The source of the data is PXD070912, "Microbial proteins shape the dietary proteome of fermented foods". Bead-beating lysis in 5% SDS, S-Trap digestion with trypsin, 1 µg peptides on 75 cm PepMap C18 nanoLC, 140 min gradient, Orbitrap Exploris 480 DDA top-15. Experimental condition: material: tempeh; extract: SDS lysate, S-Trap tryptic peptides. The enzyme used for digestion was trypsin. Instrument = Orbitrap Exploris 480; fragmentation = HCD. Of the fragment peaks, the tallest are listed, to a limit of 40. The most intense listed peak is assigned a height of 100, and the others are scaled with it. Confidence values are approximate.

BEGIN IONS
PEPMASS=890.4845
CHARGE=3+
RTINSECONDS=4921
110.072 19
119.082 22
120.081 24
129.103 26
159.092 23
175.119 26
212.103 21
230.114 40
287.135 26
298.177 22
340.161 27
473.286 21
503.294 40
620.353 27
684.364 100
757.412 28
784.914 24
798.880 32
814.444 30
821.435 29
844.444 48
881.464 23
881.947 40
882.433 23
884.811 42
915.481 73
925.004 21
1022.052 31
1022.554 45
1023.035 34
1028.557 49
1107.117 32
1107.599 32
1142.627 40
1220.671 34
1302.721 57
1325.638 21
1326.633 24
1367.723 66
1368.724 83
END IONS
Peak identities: 110.07: imm H | 120.08: imm F | 175.12: y(1) | 212.10: b(2)-H2O | 230.11: b(2) | 287.14: b(3) | 298.18: int PIS | 340.16: int PNQ | 473.29: y(4) | 620.35: y(5) | 684.36: b(8) | 757.41: y(6) | 821.44: b(9) | 844.44: y(7) | 884.81: p-NH3³⁺ | 915.48: y(8) | 925.00: y(17)²⁺ | 1022.05: y(19)²⁺ | 1022.55: y(19)²⁺+i | 1028.56: y(9) | 1142.63: y(22)²⁺ | 1220.67: y(24)²⁺ | 1302.72: b(14) | 1367.72: y(12) | 1368.72: y(12)+i
Peptide call: TQGVAGLGHAPISLPNQLASHFGLQR
Posterior probability: 0.99
Chemical formula: C118H189N37O34
Monoisotopic mass: 2668.4198 Da
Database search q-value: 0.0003
Specificity: one end was not made by the enzyme
Stretches of unproven order: T1-Q2, A5-L7, A10-L14, P15-Q17, G23-Q25